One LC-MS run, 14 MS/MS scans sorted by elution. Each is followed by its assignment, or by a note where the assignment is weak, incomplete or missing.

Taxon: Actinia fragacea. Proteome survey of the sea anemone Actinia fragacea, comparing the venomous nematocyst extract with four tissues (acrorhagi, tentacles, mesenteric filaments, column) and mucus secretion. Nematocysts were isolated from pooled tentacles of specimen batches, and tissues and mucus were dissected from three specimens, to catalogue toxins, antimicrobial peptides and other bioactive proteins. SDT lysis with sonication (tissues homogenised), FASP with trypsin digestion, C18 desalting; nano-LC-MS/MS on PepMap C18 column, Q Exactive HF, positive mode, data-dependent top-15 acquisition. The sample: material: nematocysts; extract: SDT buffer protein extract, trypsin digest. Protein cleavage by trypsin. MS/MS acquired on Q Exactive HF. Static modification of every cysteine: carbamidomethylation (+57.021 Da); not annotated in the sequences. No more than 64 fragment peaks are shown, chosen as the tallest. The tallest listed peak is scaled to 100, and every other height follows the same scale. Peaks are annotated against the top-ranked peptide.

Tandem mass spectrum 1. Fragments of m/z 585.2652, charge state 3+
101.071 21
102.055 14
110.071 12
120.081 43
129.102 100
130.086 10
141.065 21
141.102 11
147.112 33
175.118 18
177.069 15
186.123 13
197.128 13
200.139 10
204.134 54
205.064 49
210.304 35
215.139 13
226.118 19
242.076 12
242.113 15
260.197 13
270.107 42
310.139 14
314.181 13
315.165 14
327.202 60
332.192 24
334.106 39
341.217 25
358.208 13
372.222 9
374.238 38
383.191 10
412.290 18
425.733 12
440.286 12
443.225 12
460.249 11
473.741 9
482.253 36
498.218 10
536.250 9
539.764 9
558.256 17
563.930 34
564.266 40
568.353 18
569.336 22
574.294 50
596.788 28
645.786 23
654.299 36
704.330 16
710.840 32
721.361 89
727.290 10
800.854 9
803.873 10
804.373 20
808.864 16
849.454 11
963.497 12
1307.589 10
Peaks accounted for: immonium Q 101.071 | immonium E 102.055 | immonium F 120.081 | y1-H2O 129.102 | y1-NH3 130.086 | b2-CH4SO 141.065 | y1 147.112 | a2 177.069 | y2-H2O 186.123 | y2 204.134 | b2 205.064 | b3-CH4SO 270.107 | y3-H2O 314.181 | y3-NH3 315.165 | y3 332.192 | b3 334.106 | b4-CH4SO 383.191 | y4-NH3 443.225 | y4 460.249 | y8-NH3++ 473.741 | y8++ 482.253 | b5-CH4SO 498.218 | y14+++ 536.250 | y9++ 539.764 | parent-CH4SO+++ 563.930 | parent-CH4SO+++ iso1 564.266 | y5 574.294 | y10++ 596.788 | y11-NH3++ 645.786 | y11++ 654.299 | y6-NH3 704.330 | y12++ 710.840 | y6 721.361 | b7-CH4SO 727.290 | y14++ 803.873 | y7 849.454 | y8 963.497 | y11 1307.589
Peptide: M(ox)GEIDNDNKFNQQGK (near certain)
Molecular formula: C71H112N22O28S
Share of listed intensity explained: 68%

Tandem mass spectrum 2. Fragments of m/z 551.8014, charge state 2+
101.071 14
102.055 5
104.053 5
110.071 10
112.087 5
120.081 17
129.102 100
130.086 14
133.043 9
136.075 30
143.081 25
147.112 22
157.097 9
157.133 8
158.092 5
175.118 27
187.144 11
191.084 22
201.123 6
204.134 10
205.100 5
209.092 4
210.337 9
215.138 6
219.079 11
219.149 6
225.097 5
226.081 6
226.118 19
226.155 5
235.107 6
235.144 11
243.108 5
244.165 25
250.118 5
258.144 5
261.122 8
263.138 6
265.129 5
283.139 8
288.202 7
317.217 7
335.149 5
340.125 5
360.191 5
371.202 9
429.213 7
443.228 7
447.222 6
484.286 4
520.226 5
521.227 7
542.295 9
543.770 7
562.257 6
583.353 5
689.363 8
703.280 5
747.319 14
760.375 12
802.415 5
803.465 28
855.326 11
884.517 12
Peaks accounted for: immonium M 104.053 | immonium H 110.071 | y1-H2O 129.102 | y1-NH3 130.086 | y1 147.112 | a2 191.084 | b2 219.079 | y3 371.202 | y4 484.286 | y5 583.353 | y8 884.517
Peptide: SMSTLVIHSK (near certain)
Molecular formula: C47H83N13O15S
Share of listed intensity explained: 30%

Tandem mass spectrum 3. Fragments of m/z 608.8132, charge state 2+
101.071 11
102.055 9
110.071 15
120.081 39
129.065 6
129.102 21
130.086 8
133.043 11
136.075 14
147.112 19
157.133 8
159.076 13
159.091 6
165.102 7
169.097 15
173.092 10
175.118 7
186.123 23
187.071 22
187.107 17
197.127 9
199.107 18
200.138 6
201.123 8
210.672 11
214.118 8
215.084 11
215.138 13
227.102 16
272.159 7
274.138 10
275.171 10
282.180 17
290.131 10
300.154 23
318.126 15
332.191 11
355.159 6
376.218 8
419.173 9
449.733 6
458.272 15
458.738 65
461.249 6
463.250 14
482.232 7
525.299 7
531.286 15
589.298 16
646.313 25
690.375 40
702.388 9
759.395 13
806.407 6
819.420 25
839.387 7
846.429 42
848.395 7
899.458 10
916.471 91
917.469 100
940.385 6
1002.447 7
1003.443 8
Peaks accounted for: y1-H2O 129.102 | y1-NH3 130.086 | y1 147.112 | a2 157.133 | y2-H2O 186.123 | y2-NH3 187.107 | a3 272.159 | b3 300.154 | b9++ 449.733 | y8 846.429 | y9-H2O 899.458 | y9 917.469
Peptide: AIDAIKGDNDGK (likely); else ADIAIKGDNDGK (long shot)
The peaks leave doubt about the order of one residue pair.
Likely also present: VSIPEGAVSAGTK [z=2] - y4 376.218 | y5 463.250 | y8 690.375 | y9 819.420 | y10 916.471

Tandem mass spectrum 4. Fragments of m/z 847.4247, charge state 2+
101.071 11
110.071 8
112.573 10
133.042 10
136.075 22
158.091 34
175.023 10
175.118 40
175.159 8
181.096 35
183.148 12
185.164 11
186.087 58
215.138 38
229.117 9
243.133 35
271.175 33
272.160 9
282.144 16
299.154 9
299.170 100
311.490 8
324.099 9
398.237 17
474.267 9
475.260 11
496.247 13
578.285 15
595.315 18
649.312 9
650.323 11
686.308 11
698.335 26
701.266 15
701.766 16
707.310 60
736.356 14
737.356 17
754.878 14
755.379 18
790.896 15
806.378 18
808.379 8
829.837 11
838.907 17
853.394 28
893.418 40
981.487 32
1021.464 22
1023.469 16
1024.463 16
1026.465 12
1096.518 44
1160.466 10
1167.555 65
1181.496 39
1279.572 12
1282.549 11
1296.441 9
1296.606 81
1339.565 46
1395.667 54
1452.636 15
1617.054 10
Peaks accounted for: a2 158.091 | y1 175.118 | b2 186.087 | internal VE 229.117 | a3 271.175 | b3-NH3 282.144 | b3 299.170 | b4 398.237 | y4 496.247 | y5-NH3 578.285 | y5 595.315 | y12++ 698.335 | y13++ 754.878 | y13++ iso1 755.379 | parent-NH3++ 838.907 | y7 853.394 | y8 981.487 | y9 1096.518 | y10 1167.555 | y11-NH3 1279.572 | y11 1296.606 | y12 1395.667
Peptide: NALVEADKEEVSSFR (near certain)
Molecular formula: C72H116N20O27
Share of listed intensity explained: 51%

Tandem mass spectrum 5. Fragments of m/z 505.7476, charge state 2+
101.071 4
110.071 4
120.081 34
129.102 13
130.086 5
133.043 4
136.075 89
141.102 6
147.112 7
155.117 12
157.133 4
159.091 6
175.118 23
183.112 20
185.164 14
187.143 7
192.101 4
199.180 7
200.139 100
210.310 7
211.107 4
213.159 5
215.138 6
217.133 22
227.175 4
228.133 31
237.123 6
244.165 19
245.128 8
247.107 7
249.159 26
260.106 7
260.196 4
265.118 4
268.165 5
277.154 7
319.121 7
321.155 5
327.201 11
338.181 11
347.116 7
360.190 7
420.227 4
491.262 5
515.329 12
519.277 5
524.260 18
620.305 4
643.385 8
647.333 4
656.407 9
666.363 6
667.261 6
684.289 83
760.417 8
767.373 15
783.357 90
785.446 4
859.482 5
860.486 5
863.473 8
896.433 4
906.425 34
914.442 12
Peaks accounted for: immonium C(cam) 133.043 | immonium Y 136.075 | immonium W 159.091 | y1 175.118 | internal LV-CO 185.164 | a2 200.139 | b2-NH3 211.107 | internal LV 213.159 | b2 228.133 | internal VC 260.106 | internal CW-CO 319.121 | y2-NH3 321.155 | b3 327.201 | y2 338.181 | internal CW 347.116 | y3 524.260 | y4-NH3 667.261 | y4 684.289 | y5 783.357 | y6 896.433
Peptide: NLVCWYR (near certain)
Molecular formula: C46H67N13O11S
Share of listed intensity explained: 56%
Likely also present: YLYTLVIQDKEK [z=3] - y1 147.112 | b2 277.154 | y4 519.277 | y5 647.333 | y6 760.417 | y7 859.482

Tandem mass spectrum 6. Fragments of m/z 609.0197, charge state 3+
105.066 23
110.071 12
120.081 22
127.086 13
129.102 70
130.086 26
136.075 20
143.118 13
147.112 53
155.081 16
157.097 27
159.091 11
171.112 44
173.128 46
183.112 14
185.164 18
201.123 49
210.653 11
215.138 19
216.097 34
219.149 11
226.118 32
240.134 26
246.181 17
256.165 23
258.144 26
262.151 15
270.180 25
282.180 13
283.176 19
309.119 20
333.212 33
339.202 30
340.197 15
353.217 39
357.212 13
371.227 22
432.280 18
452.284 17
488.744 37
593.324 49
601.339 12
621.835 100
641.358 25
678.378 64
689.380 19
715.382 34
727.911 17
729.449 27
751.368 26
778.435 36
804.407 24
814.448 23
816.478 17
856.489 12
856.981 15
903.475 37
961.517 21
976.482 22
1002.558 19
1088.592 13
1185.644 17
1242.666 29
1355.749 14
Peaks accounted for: internal GP-CO 127.086 | y1-H2O 129.102 | y1-NH3 130.086 | a2 143.118 | y1 147.112 | internal GP 155.081 | internal GV 157.097 | b2 171.112 | internal VT-CO 173.128 | internal VT-H2O 183.112 | internal VT 201.123 | internal GVT-H2O 240.134 | y2 246.181 | internal GVT 258.144 | b3 270.180 | internal PGK 283.176 | y3 333.212 | internal GPGK 340.197 | b4-H2O 353.217 | internal GVTV 357.212 | b4 371.227 | y4 432.280 | b5-H2O 452.284 | y11++ 593.324 | y12++ 621.835 | y13++ 678.378 | y6 689.380 | y14++ 727.911 | y15++ 778.435 | y7 804.407 | y8 903.475 | y10 1088.592 | y11 1185.644 | y12 1242.666 | y13 1355.749
Peptide: LGVTVIGPGKVDQEVSVK (near certain)
Molecular formula: C81H141N21O26
Share of listed intensity explained: 64%

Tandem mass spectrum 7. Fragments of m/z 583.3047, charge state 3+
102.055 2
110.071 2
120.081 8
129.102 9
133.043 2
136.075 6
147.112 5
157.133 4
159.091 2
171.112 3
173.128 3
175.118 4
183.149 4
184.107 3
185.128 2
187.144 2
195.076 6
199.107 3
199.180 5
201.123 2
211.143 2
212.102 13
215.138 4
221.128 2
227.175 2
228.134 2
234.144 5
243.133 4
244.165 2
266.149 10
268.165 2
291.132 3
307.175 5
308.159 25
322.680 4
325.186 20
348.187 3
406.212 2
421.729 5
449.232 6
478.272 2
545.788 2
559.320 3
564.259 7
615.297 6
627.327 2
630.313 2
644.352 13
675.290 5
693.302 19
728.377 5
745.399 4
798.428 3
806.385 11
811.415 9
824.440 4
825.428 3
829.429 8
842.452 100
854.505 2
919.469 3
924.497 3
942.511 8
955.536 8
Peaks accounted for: immonium E 102.055 | y1-H2O 129.102 | y1 147.112 | y2 234.144 | y3 348.187 | b7-H2O++ 406.212 | y4 449.232 | y5 564.259 | b5 615.297 | y6-H2O 675.290 | y6 693.302 | b6 728.377 | y7 806.385 | b7-H2O 811.415 | b7 829.429 | y8 919.469 | b8-H2O 924.497 | b8 942.511
Peptide: KLEEDLTLIEDTNSK (near certain)
Molecular formula: C74H126N18O30
Share of listed intensity explained: 27%
Likely also present: NPLPTPQMLR [z=2] - y1 175.118 | b2 212.102 | b3 325.186 | y5 644.352 | y6 745.399 | y7 842.452 | y8 955.536

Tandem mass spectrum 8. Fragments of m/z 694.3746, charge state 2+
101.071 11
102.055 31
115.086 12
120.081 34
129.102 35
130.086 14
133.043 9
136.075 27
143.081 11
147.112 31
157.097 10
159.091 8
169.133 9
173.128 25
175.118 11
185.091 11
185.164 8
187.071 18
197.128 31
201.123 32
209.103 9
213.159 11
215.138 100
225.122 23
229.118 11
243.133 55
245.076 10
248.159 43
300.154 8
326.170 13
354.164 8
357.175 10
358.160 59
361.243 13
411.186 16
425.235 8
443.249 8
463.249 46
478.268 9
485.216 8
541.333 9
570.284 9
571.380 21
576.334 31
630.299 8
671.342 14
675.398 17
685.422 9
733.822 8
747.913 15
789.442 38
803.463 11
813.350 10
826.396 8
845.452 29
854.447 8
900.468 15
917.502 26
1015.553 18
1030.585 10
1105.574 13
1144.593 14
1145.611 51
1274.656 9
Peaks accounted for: immonium Q 101.071 | immonium E 102.055 | y1-H2O 129.102 | y1-NH3 130.086 | y1 147.112 | internal LS-CO 173.128 | internal VL-CO 185.164 | internal LS 201.123 | internal VL 213.159 | a2 215.138 | b2-H2O 225.122 | internal DL 229.118 | b2 243.133 | internal ED 245.076 | y2 248.159 | internal DLQ 357.175 | b3 358.160 | y4 463.249 | y5 576.334 | y6 675.398 | y7 789.442 | y8-NH3 900.468 | y8 917.502 | y9 1030.585 | y10 1145.611 | y11 1274.656
Peptide: IEDLQNVLSQTK (near certain)
Molecular formula: C59H102N16O22
Share of listed intensity explained: 60%

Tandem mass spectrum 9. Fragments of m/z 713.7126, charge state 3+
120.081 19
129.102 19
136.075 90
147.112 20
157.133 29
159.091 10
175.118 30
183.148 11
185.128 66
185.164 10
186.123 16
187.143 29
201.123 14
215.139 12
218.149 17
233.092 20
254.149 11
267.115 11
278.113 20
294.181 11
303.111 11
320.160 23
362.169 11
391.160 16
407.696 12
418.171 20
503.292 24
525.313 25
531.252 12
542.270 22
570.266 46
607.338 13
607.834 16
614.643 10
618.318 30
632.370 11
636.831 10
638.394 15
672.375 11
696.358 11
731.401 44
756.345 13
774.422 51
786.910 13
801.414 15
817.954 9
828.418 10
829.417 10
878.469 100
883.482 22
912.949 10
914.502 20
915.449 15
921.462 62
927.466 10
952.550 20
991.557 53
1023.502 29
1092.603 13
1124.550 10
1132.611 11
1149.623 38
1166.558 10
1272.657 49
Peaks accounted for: immonium F 120.081 | y1-H2O 129.102 | y1 147.112 | a2 157.133 | b2 185.128 | y2-NH3 201.123 | y2 218.149 | internal PSTFH 570.266 | y17+++ 614.643 | y12++ 636.831 | y13-H2O++ 696.358 | y8 828.418 | y15++ 829.417 | y17-NH3++ 912.949 | y9 915.449 | y17++ 921.462 | y12 1272.657
Peptide: LAIPSTFHPFISGPNNDIAK (very likely)
Molecular formula: C99H151N25O28
Share of listed intensity explained: 29%

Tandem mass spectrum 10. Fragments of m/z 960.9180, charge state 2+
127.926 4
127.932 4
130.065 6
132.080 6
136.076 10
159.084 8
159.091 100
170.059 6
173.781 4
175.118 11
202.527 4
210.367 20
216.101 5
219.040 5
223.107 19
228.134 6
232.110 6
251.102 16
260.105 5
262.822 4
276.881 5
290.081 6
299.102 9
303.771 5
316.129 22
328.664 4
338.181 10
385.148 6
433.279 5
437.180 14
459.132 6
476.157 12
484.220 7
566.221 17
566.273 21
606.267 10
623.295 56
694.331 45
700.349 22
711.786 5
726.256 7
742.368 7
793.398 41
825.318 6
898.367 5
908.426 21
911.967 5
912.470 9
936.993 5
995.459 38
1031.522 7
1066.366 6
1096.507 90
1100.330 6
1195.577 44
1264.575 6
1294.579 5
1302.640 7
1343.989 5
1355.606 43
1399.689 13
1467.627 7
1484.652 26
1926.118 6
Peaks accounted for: immonium Y 136.076 | immonium W 159.091 | y1 175.118 | a2 223.107 | internal VAG 228.134 | internal CV-CO 232.110 | b2 251.102 | internal CV 260.105 | internal EC 290.081 | internal WE 316.129 | y2 338.181 | b3 437.180 | internal WEC 476.157 | b4 566.221 | y4 566.273 | y5-NH3 606.267 | y5 623.295 | y6 694.331 | b5 726.256 | y7 793.398 | b6 825.318 | y8 908.426 | y9 995.459 | y10 1096.507 | y11 1195.577 | y12 1355.606 | y13-NH3 1467.627 | y13 1484.652
Peptide: SYWECVTSDVAGPMYR (near certain)
Molecular formula: C84H121N21O27S2
Share of listed intensity explained: 75%

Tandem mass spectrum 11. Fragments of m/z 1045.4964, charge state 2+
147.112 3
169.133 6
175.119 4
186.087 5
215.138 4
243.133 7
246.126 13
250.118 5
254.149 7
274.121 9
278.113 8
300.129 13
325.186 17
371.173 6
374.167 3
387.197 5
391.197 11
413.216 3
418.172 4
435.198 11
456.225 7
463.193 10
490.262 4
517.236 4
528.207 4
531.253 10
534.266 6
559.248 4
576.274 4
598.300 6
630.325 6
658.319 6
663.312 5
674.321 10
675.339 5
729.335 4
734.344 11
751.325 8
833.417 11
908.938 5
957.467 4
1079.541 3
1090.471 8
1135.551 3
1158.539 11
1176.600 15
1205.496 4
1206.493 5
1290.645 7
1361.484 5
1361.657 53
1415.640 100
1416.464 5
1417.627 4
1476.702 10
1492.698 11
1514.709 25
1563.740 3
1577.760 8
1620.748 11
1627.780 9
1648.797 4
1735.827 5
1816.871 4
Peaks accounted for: y1 175.119 | b2 186.087 | b3 300.129 | y3 387.197 | internal NYI 391.197 | a4 435.198 | b4 463.193 | internal NYIV 490.262 | b5-NH3 559.248 | b5 576.274 | b6-NH3 658.319 | y5 674.321 | b6 675.339 | y9 1090.471 | y10 1205.496 | y10 iso1 1206.493 | y12 1415.640 | y13 1514.709 | y14 1627.780
Peptide: GQNYIVPIDAETDWTPDR (near certain)
Molecular formula: C92H136N24O32
Share of listed intensity explained: 41%

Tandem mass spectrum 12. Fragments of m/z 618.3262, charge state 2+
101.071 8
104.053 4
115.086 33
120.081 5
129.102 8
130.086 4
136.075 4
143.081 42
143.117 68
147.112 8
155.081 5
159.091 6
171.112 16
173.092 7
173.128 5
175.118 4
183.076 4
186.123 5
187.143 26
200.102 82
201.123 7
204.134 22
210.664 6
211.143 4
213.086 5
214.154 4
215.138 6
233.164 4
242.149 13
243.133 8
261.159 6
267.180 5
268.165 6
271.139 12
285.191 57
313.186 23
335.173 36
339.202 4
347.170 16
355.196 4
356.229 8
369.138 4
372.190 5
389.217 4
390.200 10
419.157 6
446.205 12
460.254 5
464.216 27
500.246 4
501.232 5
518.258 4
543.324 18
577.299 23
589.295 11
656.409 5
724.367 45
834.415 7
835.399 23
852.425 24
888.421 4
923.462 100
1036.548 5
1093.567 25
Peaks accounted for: immonium Q 101.071 | immonium M 104.053 | a2 115.086 | immonium F 120.081 | y1-H2O 129.102 | y1-NH3 130.086 | b2 143.081 | internal GI-CO 143.117 | y1 147.112 | internal GI 171.112 | y2-H2O 186.123 | b3 200.102 | y2 204.134 | internal LE-CO 215.138 | internal FL-CO 233.164 | internal AGI 242.149 | internal LE 243.133 | internal FL 261.159 | a4 285.191 | b4 313.186 | y3 335.173 | internal AQF 347.170 | internal FLE-H2O 372.190 | internal QFL 389.217 | internal FLE 390.200 | y4-H2O 446.205 | internal IAQF 460.254 | y4 464.216 | internal QFLE 518.258 | y5 577.299 | y6 724.367 | y7-H2O 834.415 | y7-NH3 835.399 | y7 852.425 | y8 923.462 | y9 1036.548 | y10 1093.567
Peptide: AAGIAQFLEMGK (near certain)
Molecular formula: C55H90N14O16S
Share of listed intensity explained: 81%

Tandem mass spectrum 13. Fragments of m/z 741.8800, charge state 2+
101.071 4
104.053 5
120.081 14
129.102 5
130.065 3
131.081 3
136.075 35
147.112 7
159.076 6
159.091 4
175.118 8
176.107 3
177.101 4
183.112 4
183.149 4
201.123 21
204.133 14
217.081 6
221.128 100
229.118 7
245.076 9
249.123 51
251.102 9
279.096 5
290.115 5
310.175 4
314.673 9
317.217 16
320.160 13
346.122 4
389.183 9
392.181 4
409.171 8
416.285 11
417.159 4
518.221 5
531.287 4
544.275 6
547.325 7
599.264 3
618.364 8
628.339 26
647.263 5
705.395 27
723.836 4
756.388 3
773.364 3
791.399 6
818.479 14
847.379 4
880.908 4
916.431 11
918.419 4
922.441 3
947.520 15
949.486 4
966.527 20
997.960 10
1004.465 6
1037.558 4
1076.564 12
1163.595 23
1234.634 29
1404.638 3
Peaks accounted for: immonium M 104.053 | immonium F 120.081 | y1-H2O 129.102 | internal SA-CO 131.081 | y1 147.112 | internal SA 159.076 | internal IS-H2O 183.112 | internal IS 201.123 | y2 204.133 | a2 221.128 | b2 249.123 | y3 317.217 | b3 320.160 | y4 416.285 | y11 1163.595 | y12 1234.634
Peptide: TFAAEEISAM(ox)VLGK (very likely)
Molecular formula: C65H107N15O22S
Share of listed intensity explained: 47%

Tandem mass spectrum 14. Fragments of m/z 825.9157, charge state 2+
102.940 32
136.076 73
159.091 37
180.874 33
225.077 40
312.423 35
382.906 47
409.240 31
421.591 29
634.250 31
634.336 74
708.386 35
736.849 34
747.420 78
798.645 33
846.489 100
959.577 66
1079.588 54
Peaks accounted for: y6 634.336 | y7 747.420 | y8 846.489 | y9 959.577
Peptide: AGADDDFIVITSELGK (very likely)
Molecular formula: C72H115N17O27
Share of listed intensity explained: 37%